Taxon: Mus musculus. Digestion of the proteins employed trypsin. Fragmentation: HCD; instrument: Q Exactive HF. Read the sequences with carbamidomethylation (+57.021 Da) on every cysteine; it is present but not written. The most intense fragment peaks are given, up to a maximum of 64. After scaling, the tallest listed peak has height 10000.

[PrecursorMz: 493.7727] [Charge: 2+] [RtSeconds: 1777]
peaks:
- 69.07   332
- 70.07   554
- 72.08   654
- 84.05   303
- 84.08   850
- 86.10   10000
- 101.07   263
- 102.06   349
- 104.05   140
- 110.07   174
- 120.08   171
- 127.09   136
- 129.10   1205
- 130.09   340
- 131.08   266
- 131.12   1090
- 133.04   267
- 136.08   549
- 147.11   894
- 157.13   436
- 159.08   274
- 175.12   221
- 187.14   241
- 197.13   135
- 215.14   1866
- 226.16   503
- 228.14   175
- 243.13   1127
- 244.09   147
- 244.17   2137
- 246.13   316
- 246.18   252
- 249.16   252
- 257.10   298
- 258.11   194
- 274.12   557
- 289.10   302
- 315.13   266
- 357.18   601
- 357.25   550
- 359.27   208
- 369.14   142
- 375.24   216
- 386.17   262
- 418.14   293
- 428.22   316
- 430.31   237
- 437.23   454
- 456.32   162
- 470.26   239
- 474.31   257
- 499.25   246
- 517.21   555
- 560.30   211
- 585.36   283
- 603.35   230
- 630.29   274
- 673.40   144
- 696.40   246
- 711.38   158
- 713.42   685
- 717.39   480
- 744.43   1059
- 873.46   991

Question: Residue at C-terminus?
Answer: K (lysine).

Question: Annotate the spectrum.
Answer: P immonium 70.07, V immonium 72.08, E-H2O immonium 84.05, K-NH3 immonium 84.08, L/I immonium 86.10, Q immonium 101.07, E immonium 102.06, y1-H2O 129.10, y1-NH3 130.09, C(cam) immonium 133.04, y1 147.11, y2-H2O 226.16, y2 244.17, a2 246.13, int(QE) 258.11, b2 274.12, int(CQ) 289.10, int(QEV) 357.18, y3 357.25, int(CQE) 418.14, y7-H2O^2+ 428.22, y7^2+ 437.23, y4 456.32, int(QEVL) 470.26, int(CQEV) 517.21, y5 585.36, b5 630.29, y6-NH3 696.40, y6 713.42, y7 873.46

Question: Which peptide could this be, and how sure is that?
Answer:
- ICQEVLPK | 99%

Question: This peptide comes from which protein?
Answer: Protein NipSnap homolog 2 (Nipsnap2, O55126), residues 87 to 94.